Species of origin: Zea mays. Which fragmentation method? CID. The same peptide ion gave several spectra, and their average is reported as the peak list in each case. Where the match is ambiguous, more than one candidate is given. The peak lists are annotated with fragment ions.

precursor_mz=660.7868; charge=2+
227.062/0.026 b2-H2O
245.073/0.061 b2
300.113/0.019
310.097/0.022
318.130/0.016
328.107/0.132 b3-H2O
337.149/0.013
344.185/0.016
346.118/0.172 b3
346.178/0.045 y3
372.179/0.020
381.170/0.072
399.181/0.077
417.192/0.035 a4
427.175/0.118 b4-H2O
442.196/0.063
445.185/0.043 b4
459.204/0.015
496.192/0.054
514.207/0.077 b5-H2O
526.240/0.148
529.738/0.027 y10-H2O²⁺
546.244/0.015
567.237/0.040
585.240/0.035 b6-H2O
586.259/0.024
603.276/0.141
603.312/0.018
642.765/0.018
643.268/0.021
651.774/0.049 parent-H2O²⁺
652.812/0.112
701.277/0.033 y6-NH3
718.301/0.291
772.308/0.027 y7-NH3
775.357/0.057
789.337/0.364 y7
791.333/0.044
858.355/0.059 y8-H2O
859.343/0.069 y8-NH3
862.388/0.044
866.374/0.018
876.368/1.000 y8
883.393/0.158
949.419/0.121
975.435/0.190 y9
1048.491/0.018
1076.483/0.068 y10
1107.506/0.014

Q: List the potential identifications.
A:
1. EDTVSADEQGNR (confidence 99%)

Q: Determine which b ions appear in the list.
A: b2, b3 and b4.

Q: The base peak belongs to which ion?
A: Assignment for m/z 876.368: y8, i.e. the last 8 residues (SADEQGNR), charge 1+.

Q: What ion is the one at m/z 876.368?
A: m/z 876.368 is assigned as y8, that is, the last 8 residues (SADEQGNR), charge 1+.